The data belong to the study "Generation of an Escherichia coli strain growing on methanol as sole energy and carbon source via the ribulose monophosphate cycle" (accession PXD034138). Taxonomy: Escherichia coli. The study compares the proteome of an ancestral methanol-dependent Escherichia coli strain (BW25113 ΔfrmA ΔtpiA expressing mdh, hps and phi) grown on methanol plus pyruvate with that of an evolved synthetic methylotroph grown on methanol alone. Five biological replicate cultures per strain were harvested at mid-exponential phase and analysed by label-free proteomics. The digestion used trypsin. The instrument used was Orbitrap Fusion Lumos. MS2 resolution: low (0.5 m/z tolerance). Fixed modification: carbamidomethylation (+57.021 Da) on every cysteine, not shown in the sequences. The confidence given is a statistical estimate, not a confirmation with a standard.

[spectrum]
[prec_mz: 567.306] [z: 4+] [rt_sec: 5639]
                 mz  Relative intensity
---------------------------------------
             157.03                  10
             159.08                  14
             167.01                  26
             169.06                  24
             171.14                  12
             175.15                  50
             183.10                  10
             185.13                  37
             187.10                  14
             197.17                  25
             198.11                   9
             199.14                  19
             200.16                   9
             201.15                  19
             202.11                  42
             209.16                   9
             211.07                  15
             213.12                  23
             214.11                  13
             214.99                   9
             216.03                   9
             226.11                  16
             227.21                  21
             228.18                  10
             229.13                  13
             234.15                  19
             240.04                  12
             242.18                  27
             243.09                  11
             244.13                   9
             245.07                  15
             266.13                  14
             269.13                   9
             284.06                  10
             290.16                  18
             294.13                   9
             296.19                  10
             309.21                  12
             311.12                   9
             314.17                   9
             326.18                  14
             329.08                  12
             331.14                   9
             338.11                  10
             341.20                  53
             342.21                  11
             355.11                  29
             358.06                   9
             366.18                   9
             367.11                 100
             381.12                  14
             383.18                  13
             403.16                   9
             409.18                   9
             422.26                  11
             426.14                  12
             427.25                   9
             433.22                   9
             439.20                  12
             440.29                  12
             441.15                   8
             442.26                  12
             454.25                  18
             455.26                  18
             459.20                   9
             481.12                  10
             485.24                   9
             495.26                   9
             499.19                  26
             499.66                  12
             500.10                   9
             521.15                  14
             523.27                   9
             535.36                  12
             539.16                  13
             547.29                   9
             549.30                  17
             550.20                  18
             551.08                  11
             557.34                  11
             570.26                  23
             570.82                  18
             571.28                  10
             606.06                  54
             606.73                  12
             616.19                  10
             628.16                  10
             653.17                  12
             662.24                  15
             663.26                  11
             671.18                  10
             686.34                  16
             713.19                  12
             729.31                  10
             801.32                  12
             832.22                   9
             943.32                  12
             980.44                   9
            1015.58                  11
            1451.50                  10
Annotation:
175.15  y1
290.16  y2
801.32  y6
570.26  y10^2
606.06  y11^2
329.08  b3
442.26  b4
557.34  b5
686.34  b6
943.32  b8
183.10  b2-NH3
311.12  b3-H2O
Potential peptides:
1. KAEIDEEQLAAAPVIIREDR: confident, 99%
Modifications: none
Formula: C97H164N28O34
Theoretical neutral mass: 2265.1965 Da
Explained intensity: 15%
Bonds covered: 10 of 19
Organism: Escherichia coli
Precursor neutral mass: 2265.195 Da